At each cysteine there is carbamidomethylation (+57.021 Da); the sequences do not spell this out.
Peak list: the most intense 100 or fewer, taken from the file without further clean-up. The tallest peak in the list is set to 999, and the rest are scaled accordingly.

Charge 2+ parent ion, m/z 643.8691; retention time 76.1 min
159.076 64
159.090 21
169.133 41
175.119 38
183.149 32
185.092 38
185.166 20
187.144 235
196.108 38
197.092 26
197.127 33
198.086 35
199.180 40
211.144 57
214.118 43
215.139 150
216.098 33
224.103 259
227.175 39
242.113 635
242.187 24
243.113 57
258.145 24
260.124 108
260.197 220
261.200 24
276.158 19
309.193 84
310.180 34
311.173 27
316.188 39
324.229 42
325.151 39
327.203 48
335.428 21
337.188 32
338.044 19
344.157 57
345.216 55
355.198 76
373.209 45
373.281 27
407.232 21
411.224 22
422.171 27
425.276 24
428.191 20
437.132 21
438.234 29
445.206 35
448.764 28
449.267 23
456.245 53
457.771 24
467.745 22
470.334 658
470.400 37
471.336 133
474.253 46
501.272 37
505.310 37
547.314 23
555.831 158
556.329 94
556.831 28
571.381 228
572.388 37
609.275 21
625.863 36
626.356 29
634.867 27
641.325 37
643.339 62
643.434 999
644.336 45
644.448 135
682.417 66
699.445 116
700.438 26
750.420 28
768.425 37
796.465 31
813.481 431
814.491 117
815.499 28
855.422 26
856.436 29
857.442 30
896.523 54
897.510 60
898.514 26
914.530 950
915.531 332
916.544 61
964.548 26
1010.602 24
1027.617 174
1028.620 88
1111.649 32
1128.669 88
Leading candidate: GTTLTNQTPILK
Assignment confidence: 0.99
Elemental formula: C56H99N15O19 | Monoisotopic mass: 1285.7242 Da | Precursor error: -0.4 ppm | Termini: one end was not made by the enzyme | Stretches of unproven order: G1-T2, L11-K12
Assigned peaks: 159.076 b_2, 183.149 PI-CO internal, 187.144 TL-CO internal, 197.127 TL-H2O internal, 198.086 TN-H2O internal, 199.180 IL-CO internal, 211.144 PI internal, 215.139 TL internal, 216.098 TN internal, 227.175 IL internal, 242.113 b_3-H2O, 242.187 y_2-H2O, 260.124 b_3, 260.197 y_2, 261.200 y_2 isotope, 316.188 TTL internal, 324.229 PIL internal, 344.157 TNQ internal, 345.216 a_4, 355.198 b_4-H2O, 373.209 b_4, 373.281 y_3, 425.276 TPIL internal, 445.206 TNQT internal, 448.764 y_8-H2O 2+, 449.267 y_8-H2O 2+ isotope, 456.245 b_5-H2O, 457.771 y_8 2+, 470.334 y_4, 471.336 y_4 isotope, 474.253 b_5, 505.310 y_9-H2O 2+, 555.831 y_10-H2O 2+, 556.329 y_10-H2O 2+ isotope, 556.831 y_10-H2O 2+ 2nd isotope, 571.381 y_5, 572.388 y_5 isotope, 634.867 prec-H2O 2+, 682.417 y_6-NH3, 699.445 y_6, 796.465 y_7-NH3, 813.481 y_7, 814.491 y_7 isotope, 815.499 y_7 2nd isotope, 896.523 y_8-H2O, 897.510 y_8-NH3, 898.514 y_8-NH3 isotope, 914.530 y_8, 915.531 y_8 isotope, 1027.617 y_9, 1028.620 y_9 isotope, 1111.649 y_10-NH3, 1128.669 y_10

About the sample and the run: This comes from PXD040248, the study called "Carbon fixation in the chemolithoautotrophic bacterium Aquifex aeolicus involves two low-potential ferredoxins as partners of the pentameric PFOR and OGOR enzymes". organism=Aquifex aeolicus. Experimental condition: strain: VF5; material: cells; medium: SME mineral medium with thiosulfate under H2/CO2; time: late exponential phase; extract: total protein extract (5% SDS), S-Trap digestion. The proteins were cleaved with trypsin. Spectra were acquired by HCD fragmentation; the instrument was Q Exactive.